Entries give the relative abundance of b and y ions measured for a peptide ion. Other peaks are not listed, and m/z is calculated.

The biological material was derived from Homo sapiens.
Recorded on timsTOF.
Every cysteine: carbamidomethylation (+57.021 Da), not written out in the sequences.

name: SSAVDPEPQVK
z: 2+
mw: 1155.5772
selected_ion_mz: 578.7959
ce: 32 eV
peak_list:
  - [246.1084, 222, "b3"]
  - [246.1812, 161, "y2"]
  - [345.1768, 155, "b4"]
  - [374.2398, 59, "y3"]
  - [460.2038, 288, "b5"]
  - [471.2926, 350, "y4"]
  - [557.2566, 61, "b6"]
  - [600.3351, 104, "y5"]
  - [686.2991, 81, "b7"]
  - [697.3879, 1000, "y6"]
  - [812.4149, 451, "y7"]
  - [911.4833, 171, "y8"]
  - [982.5204, 16, "y9"]
  - [1010.4789, 62, "b10"]

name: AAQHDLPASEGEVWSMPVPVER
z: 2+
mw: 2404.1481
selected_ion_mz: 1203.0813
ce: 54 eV
peak_list:
  - [403.2299, 530, "y3"]
  - [500.2827, 680, "y4"]
  - [523.2260, 940, "b5"]
  - [636.3100, 830, "b6"]
  - [696.4039, 1000, "y6"]
  - [804.3999, 670, "b8"]
  - [827.4444, 90, "y7"]
  - [914.4764, 560, "y8"]

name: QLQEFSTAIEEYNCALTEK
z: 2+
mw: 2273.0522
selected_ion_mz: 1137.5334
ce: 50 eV
peak_list:
  - [276.1554, 708, "y2"]
  - [377.2031, 1000, "y3"]
  - [490.2871, 865, "y4"]
  - [499.2511, 315, "b4"]
  - [561.3243, 719, "y5"]
  - [646.3195, 843, "b5"]
  - [721.3549, 157, "y6"]
  - [733.3515, 843, "b6"]
  - [834.3992, 270, "b7"]
  - [835.3978, 775, "y7"]
  - [998.4612, 618, "y8"]
  - [1127.5038, 494, "y9"]
  - [1147.5630, 281, "b10"]
  - [1256.5464, 888, "y10"]
  - [1369.6304, 719, "y11"]
  - [1541.7152, 494, "y13"]

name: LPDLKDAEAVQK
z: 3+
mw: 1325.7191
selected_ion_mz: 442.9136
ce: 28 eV
peak_list:
  - [223.1421, 854, "y4++"]
  - [275.1714, 139, "y2"]
  - [323.1819, 596, "y6++"]
  - [326.1711, 404, "b3"]
  - [374.2398, 384, "y3"]
  - [444.7429, 1000, "y8++"]
  - [445.2769, 377, "y4"]
  - [501.2849, 596, "y9++"]
  - [558.7984, 907, "y10++"]
  - [574.3195, 623, "y5"]
  - [607.3248, 636, "y11++"]
  - [645.3566, 464, "y6"]
  - [760.3835, 364, "y7"]
  - [888.4785, 318, "y8"]
  - [1001.5626, 371, "y9"]
  - [1116.5895, 60, "y10"]

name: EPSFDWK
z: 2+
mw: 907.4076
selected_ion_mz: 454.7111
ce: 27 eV
peak_list:
  - [333.1921, 616, "y2"]
  - [448.2191, 762, "y3"]
  - [595.2875, 293, "y4"]
  - [682.3195, 1000, "y5"]
  - [779.3723, 146, "y6"]

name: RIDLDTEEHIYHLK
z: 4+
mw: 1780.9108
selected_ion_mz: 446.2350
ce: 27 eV
peak_list:
  - [385.2194, 439, "b3"]
  - [397.2558, 220, "y3"]
  - [405.7347, 497, "y6++"]
  - [498.3035, 1000, "b4"]
  - [534.7773, 821, "y8++"]
  - [560.3191, 382, "y4"]
  - [585.3011, 636, "y9++"]
  - [613.3304, 873, "b5"]
  - [642.8146, 434, "y10++"]
  - [673.4032, 254, "y5"]
  - [693.3384, 584, "b11++"]
  - [810.4621, 214, "y6"]
  - [843.4207, 561, "b7"]
  - [939.5047, 312, "y7"]

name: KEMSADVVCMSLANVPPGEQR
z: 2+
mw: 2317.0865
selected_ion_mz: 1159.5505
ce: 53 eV
peak_list:
  - [489.2416, 1000, "y4"]
  - [586.2944, 672, "y5"]
  - [662.2814, 582, "b6"]
  - [683.3471, 642, "y6"]
  - [782.4155, 687, "y7"]
  - [896.4584, 687, "y8"]
  - [1167.6117, 866, "y11"]

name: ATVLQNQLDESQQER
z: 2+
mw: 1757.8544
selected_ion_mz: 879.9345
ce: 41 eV
peak_list:
  - [385.2445, 472, "b4"]
  - [432.2201, 978, "y3"]
  - [513.3031, 528, "b5"]
  - [627.3461, 921, "b6"]
  - [647.3107, 607, "y5"]
  - [755.4046, 540, "b7"]
  - [776.3533, 641, "y6"]
  - [868.4887, 652, "b8"]
  - [891.3802, 1000, "y7"]
  - [983.5156, 686, "b9"]
  - [1004.4644, 719, "y8"]
  - [1132.5229, 686, "y9"]
  - [1246.5658, 112, "y10"]

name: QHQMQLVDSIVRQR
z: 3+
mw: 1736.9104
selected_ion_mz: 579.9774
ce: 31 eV
peak_list:
  - [379.7352, 66, "y6++"]
  - [433.2211, 45, "b7++"]
  - [437.2487, 39, "y7++"]
  - [490.7346, 43, "b8++"]
  - [525.2238, 24, "b4"]
  - [534.2505, 50, "b9++"]
  - [543.3250, 1000, "y9++"]
  - [640.3268, 37, "b11++"]
  - [671.4311, 40, "y5"]
  - [758.4631, 97, "y6"]
  - [766.3665, 25, "b6"]
  - [782.4067, 44, "b13++"]
  - [865.4349, 63, "b7"]
  - [873.4901, 104, "y7"]
  - [980.4619, 127, "b8"]
  - [1067.4939, 45, "b9"]

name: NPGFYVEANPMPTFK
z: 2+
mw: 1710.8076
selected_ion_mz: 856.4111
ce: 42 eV
peak_list:
  - [269.1244, 525, "b3"]
  - [416.1928, 475, "b4"]
  - [492.2816, 899, "y4"]
  - [579.2562, 662, "b5"]
  - [623.3221, 360, "y5"]
  - [678.3246, 633, "b6"]
  - [720.3749, 1000, "y6"]
  - [807.3672, 410, "b7"]
  - [834.4178, 158, "y7"]
  - [878.4043, 137, "b8"]
  - [905.4550, 151, "y8"]
  - [992.4472, 381, "b9"]
  - [1034.4976, 871, "y9"]
  - [1133.5659, 353, "y10"]
  - [1296.6293, 194, "y11"]

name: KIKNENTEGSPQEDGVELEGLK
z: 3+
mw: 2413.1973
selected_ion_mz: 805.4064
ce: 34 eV
peak_list:
  - [422.7424, 165, "y8++"]
  - [446.2609, 220, "y4"]
  - [479.2536, 500, "b8++"]
  - [544.7772, 455, "y10++"]
  - [551.2804, 430, "b10++"]
  - [559.3450, 295, "y5"]
  - [608.8064, 665, "y11++"]
  - [613.3668, 380, "b5"]
  - [657.3328, 1000, "y12++"]
  - [663.8361, 600, "b12++"]
  - [688.3876, 425, "y6"]
  - [728.3574, 470, "b13++"]
  - [729.3596, 420, "y14++"]
  - [785.8708, 420, "b14++"]
  - [787.4560, 265, "y7"]
  - [828.4574, 260, "b7"]
  - [844.4775, 170, "y8"]
  - [863.9158, 170, "b16++"]
  - [957.5000, 95, "b8"]
  - [959.5044, 270, "y9"]
  - [1049.5004, 355, "b19++"]
  - [1078.0111, 450, "b20++"]
  - [1088.5470, 295, "y10"]
  - [1101.5535, 260, "b10"]
  - [1143.5585, 315, "y21++"]
  - [1198.6062, 140, "b11"]
  - [1313.6583, 255, "y12"]

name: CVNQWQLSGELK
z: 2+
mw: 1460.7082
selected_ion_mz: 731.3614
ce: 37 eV
peak_list:
  - [260.1064, 474, "b2"]
  - [374.1493, 296, "b3"]
  - [446.2609, 304, "y4"]
  - [502.2079, 445, "b4"]
  - [533.2930, 308, "y5"]
  - [646.3770, 259, "y6"]
  - [688.2872, 263, "b5"]
  - [774.4356, 1000, "y7"]
  - [929.4298, 231, "b7"]
  - [960.5149, 449, "y8"]
  - [1088.5735, 117, "y9"]
  - [1202.5259, 97, "b10"]
  - [1202.6165, 134, "y10"]
  - [1301.6848, 109, "y11"]

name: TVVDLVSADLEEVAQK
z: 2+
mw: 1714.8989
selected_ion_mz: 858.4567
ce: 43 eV
peak_list:
  - [415.2187, 986, "b4"]
  - [445.2769, 743, "y4"]
  - [528.3028, 614, "b5"]
  - [627.3712, 986, "b6"]
  - [714.4033, 157, "b7"]
  - [816.4462, 600, "y7"]
  - [931.4731, 686, "y8"]
  - [1002.5102, 1000, "y9"]
  - [1089.5422, 586, "y10"]
  - [1188.6107, 271, "y11"]
  - [1515.7900, 157, "y14"]

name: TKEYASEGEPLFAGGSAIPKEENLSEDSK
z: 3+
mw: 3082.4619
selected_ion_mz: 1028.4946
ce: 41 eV
peak_list:
  - [565.2464, 70, "y5"]
  - [593.2930, 450, "b5"]
  - [638.3068, 1000, "y11++"]
  - [995.4316, 403, "b9"]
  - [1045.0260, 318, "y20++"]
  - [1050.4586, 674, "y9"]
  - [1092.4844, 70, "b10"]
  - [1138.0581, 434, "y22++"]
  - [1202.5793, 333, "y23++"]
  - [1246.0953, 938, "y24++"]
  - [1260.1187, 837, "b24++"]
  - [1275.6063, 938, "y11"]
  - [1281.6139, 310, "y25++"]
  - [1480.6954, 504, "b14"]